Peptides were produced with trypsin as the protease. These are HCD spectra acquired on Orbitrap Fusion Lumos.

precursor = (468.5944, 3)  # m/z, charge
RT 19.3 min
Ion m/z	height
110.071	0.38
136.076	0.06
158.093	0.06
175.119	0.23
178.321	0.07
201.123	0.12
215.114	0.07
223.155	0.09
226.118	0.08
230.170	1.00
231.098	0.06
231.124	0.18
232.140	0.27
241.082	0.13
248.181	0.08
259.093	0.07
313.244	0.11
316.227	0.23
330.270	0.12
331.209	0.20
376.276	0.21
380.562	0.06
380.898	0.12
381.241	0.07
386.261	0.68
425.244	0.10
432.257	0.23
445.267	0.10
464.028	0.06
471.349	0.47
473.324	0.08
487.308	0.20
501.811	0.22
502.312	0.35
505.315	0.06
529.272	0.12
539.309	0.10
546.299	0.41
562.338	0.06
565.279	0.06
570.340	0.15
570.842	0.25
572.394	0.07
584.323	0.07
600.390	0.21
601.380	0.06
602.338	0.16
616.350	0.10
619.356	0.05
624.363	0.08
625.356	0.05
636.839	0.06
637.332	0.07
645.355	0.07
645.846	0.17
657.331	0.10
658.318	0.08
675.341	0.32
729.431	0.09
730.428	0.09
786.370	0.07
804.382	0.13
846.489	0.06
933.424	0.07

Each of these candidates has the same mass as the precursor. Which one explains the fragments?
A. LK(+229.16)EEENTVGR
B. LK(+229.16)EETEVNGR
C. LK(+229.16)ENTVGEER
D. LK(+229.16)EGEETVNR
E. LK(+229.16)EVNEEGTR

A, sequence LK(+229.16)EEENTVGR.

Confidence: 0.99
Peak identities: {"158.093": "y1-17", "175.119": "y1", "215.114": "y2-17", "230.170": "tag ion", "232.140": "y2", "331.209": "y3", "432.257": "y4", "471.349": "b2", "529.272": "y5-17", "546.299": "y5", "572.394": "a3", "600.390": "b3", "616.350": "int(K(+229.16)EE)", "636.839": "y9-18(2+)", "637.332": "y9-17(2+)", "645.846": "y9(2+)", "657.331": "y6-18", "658.318": "y6-17", "675.341": "y6", "729.431": "b4", "786.370": "y7-18", "804.382": "y7", "933.424": "y8"}